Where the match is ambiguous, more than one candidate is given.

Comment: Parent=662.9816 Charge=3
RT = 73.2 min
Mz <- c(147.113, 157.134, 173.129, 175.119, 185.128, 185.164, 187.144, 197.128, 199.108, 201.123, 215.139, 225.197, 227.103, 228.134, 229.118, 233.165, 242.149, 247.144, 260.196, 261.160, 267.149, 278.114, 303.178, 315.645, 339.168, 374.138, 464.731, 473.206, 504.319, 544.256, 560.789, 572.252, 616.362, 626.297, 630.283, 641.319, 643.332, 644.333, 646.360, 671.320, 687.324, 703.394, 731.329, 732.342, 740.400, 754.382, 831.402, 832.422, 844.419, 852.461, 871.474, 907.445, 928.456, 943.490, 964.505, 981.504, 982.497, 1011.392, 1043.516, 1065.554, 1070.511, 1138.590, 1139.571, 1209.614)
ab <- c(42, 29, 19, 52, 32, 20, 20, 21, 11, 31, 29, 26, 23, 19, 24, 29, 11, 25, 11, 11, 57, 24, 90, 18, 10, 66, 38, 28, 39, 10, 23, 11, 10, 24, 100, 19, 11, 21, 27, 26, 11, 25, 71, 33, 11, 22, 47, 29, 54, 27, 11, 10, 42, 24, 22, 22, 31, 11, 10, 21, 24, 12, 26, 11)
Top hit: FFGGYVPEM[Oxidation]VLTPDDQR - 99%
Elemental formula: C90H131N21O28S | Matched intensity: 36% | Bonds covered: 8 of 16 | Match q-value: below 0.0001 | Species: Homo sapiens | Order not shown by the fragments: F1-Y5, P7-M9, P13-D15
Peak annotations: 630.283: y5; 303.178: y2; 731.329: y6; 374.138: PEM[Oxidation] internal; 267.149: a2; 844.419: y7; 175.119: y1; 473.206: VPEM[Oxidation] internal; 671.320: b6; 278.114: GGY internal; 943.490: y8; 315.645: y5++; 572.252: b5; 544.256: a5

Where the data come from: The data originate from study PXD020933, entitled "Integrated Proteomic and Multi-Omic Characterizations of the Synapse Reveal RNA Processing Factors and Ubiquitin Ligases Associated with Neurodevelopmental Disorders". The study covers Homo sapiens and Mus musculus. The study maps the composition of the excitatory synapse by proteomics of postsynaptic density (PSD) preparations from human iPSC-derived induced neurons and third-trimester fetal human cortex. It also maps the interactors of the neurodevelopmental disorder proteins CUL3 and DDX3X by immunoprecipitation from adult mouse cortex, with IgG as control. Recorded for this sample: strain: hiPSC-derived induced neurons; material: induced neurons; time: 3 weeks; extract: postsynaptic density fraction. For digestion, trypsin was used. The measurements used Q Exactive as the mass spectrometer and HCD for fragmentation.